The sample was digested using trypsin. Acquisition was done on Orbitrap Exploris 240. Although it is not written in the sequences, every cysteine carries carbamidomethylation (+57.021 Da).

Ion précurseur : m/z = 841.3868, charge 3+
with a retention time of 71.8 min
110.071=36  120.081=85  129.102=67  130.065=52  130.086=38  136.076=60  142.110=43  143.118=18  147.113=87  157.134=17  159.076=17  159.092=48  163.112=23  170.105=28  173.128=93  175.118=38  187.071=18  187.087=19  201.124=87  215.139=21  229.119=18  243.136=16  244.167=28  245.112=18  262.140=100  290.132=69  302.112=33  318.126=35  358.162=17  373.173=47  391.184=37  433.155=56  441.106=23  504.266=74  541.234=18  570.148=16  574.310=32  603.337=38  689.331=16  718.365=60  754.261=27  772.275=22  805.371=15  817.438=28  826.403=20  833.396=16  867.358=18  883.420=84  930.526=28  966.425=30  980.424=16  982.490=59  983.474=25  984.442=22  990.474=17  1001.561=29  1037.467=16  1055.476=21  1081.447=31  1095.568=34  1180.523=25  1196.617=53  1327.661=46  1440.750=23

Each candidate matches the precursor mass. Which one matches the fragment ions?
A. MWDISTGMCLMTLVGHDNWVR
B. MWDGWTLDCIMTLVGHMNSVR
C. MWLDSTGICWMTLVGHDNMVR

Answer A: MWDISTGMCLMTLVGHDNWVR. Number of matched b and y ions: 12 for A, 3 for B and 2 for C.

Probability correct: 0.99
Peaks accounted for: 175.118 [y1], 574.310 [y4], 689.331 [y5], 826.403 [y6], 883.420 [y7], 982.490 [y8], 1095.568 [y9], 1196.617 [y10], 1327.661 [y11], 1440.750 [y12], 318.126 [b2], 433.155 [b3], 290.132 [a2], 110.071 [imm(H)], 159.092 [imm(W)]